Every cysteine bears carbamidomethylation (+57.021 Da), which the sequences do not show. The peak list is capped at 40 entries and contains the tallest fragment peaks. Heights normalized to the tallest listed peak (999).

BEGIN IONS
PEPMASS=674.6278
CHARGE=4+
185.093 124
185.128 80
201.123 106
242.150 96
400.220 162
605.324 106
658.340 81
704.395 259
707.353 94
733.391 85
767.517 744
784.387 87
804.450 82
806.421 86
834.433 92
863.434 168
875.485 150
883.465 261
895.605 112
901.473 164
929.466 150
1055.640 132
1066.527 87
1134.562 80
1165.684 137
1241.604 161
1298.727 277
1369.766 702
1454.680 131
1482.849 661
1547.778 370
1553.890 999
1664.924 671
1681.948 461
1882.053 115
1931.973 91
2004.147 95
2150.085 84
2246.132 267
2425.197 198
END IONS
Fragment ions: y7 767.517, y8 895.605, y9 1055.640, y11 1298.727, y12 1369.766, y13 1482.849, y14 1553.890, y15 1681.948, y17 1882.053, y25+++ 875.485, b10 901.473, y15-NH3 1664.924, b10-H2O 883.465, internal AI 185.128, internal LS 201.123, internal LQ 242.150, internal QGTL 400.220
Potential peptides:
- AGKQGTLSASLQAIADQCKPVVVVVR | fairly confident
Precursor mass error: -1.1 ppm
Matched intensity: 65%
Cleavages seen: 11 of 25
Protein match: Phage tail sheath protein (HWQ14_08380, A0A7H8UCX9)
Neutral mass: 2694.482 Da
Order not shown by the fragments: G2-A9, D16-Q17, P20-R26

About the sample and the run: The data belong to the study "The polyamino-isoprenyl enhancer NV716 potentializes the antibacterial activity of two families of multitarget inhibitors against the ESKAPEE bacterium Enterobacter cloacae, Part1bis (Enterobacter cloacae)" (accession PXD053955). The sample under study is from Enterobacter cloacae. enzyme=trypsin. Acquisition was done on Q Exactive Plus. Peaks come from MaxQuant's processed lists, in which most multiply charged fragments are given as 1+.